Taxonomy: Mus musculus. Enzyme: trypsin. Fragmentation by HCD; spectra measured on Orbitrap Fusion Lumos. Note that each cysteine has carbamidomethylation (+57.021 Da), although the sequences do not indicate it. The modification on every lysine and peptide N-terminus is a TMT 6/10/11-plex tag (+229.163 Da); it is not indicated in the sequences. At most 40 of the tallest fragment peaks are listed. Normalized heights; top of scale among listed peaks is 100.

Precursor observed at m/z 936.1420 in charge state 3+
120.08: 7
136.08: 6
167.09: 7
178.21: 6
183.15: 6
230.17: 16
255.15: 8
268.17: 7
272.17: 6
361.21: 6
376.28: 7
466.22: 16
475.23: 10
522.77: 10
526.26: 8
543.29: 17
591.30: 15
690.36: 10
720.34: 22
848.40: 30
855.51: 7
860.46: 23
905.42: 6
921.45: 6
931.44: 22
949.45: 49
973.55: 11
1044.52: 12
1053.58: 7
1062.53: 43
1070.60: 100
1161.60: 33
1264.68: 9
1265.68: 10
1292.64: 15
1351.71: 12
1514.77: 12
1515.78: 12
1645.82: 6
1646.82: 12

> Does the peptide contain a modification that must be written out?
No modification to report.

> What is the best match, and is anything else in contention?
MTEEQTLVMYSGHPLGLFPSSPR
Confidence: high

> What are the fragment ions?
imm F at 120.08; imm Y at 136.08; whole tag at 230.17; y2-NH3 at 255.15; internal PLG at 268.17; y2 at 272.17; b1 at 361.21; y5-NH3 at 526.26; y5 at 543.29; b3 at 591.30; y6 at 690.36; b4 at 720.34; b5 at 848.40; y8 at 860.46; a6 at 921.45; b6-H2O at 931.44; b6 at 949.45; y9 at 973.55; b7-H2O at 1044.52; y10-NH3 at 1053.58; b7 at 1062.53; y10 at 1070.60; b8 at 1161.60; y12 at 1264.68; y12 13C at 1265.68; b9 at 1292.64; y13 at 1351.71; y14 at 1514.77; y14 13C at 1515.78; y15 at 1645.82; y15 13C at 1646.82

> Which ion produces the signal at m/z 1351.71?
The peak at m/z 1351.71 is assigned to y13, which represents the last 13 residues (SGHPLGLFPSSPR), charge 1+.